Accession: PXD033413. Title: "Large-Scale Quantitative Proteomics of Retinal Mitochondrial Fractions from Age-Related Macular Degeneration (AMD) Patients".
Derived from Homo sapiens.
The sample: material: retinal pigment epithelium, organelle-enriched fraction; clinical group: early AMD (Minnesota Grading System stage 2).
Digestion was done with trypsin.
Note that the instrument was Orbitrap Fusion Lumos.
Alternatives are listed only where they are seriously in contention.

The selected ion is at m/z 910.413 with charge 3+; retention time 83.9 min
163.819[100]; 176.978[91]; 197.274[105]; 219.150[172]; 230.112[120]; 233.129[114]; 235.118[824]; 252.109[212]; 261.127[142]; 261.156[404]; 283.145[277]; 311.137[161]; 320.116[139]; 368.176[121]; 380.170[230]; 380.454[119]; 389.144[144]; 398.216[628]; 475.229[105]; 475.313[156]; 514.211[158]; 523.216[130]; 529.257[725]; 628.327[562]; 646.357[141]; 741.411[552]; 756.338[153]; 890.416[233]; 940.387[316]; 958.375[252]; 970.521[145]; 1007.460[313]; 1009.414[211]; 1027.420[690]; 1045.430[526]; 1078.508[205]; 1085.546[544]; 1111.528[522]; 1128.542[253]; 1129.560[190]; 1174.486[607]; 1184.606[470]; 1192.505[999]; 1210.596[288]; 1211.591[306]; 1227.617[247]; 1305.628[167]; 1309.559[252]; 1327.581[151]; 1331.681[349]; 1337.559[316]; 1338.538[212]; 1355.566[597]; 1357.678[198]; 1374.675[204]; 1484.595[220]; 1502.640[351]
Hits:
- HPYETQSDSFYFVDDR(+0.98)LVMHNK (confidence 0.90)
PTMs: citrullination on R16
Formula: C122H173N31O39S
Monoisotopic mass: 2728.2228 Da
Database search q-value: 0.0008
Residues the ladder does not order: H1-P2, Y3-Q6, S7-D8, D14-R16, N21-K22
Matched peaks: 261.16 (y2+); 398.22 (y3+); 529.26 (y4+); 628.33 (y5+); 741.41 (y6+); 1128.54 (y9+); 1227.62 (y10+); 1374.68 (y11+); 235.12 (b2+); 756.34 (b6+); 958.38 (b8+); 1045.43 (b9+); 523.22 (b9++); 1192.51 (b10+); 1355.57 (b11+); 1502.64 (b12+); 1111.53 (y9-NH3+); 1210.60 (y10-NH3+); 1357.68 (y11-NH3+); 380.17 (b3-H2O+); 940.39 (b8-H2O+); 1027.42 (b9-H2O+); 514.21 (b9-H2O++); 1174.49 (b10-H2O+); 1337.56 (b11-H2O+); 1338.54 (b11-NH3+); 1484.60 (b12-H2O+); 230.11 (int TQ); 252.11 (int HN); 283.15 (int FY-CO); 311.14 (int FY); 368.18 (int VMH); 1211.59 (y10-NH3+ M+1)